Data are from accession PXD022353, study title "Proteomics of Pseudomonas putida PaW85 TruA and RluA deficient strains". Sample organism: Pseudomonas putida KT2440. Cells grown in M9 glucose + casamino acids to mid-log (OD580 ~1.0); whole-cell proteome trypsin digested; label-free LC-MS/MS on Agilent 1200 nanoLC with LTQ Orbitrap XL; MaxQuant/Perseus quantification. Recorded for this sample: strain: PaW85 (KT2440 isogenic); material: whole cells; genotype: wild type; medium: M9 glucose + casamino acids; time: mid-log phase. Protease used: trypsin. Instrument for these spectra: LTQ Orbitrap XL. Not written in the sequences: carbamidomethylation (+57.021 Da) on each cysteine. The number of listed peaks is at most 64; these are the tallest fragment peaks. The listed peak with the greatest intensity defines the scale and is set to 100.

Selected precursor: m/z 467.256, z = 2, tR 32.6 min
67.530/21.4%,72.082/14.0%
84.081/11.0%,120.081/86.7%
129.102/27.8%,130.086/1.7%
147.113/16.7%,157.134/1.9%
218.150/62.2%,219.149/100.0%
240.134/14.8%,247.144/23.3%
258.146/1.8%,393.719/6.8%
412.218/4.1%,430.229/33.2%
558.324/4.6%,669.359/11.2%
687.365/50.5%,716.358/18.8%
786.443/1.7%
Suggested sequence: FVEKPDAK (0.99)
Molecular formula: C43H68N10O13
Monoisotopic mass: 932.4967 Da
Bond coverage: 6 of 7
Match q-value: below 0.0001
Source protein: Alginate biosynthesis protein AlgA (PP_1776, Q88M00)
Position in protein: 177-184
Organism: Pseudomonas putida
Precursor neutral mass: 932.497 Da
Assigned peaks:
67.530/21.4% [none],72.082/14.0% [immonium V]
84.081/11.0% [immonium K-NH3],120.081/86.7% [immonium F]
129.102/27.8% [y1-H2O],130.086/1.7% [y1-NH3]
147.113/16.7% [y1],157.134/1.9% [none]
218.150/62.2% [y2],219.149/100.0% [a2]
240.134/14.8% [int(EK-H2O)],247.144/23.3% [b2]
258.146/1.8% [int(EK)],393.719/6.8% [y7 2+]
412.218/4.1% [y4-H2O],430.229/33.2% [y4]
558.324/4.6% [y5],669.359/11.2% [y6-H2O]
687.365/50.5% [y6],716.358/18.8% [b6]
786.443/1.7% [none]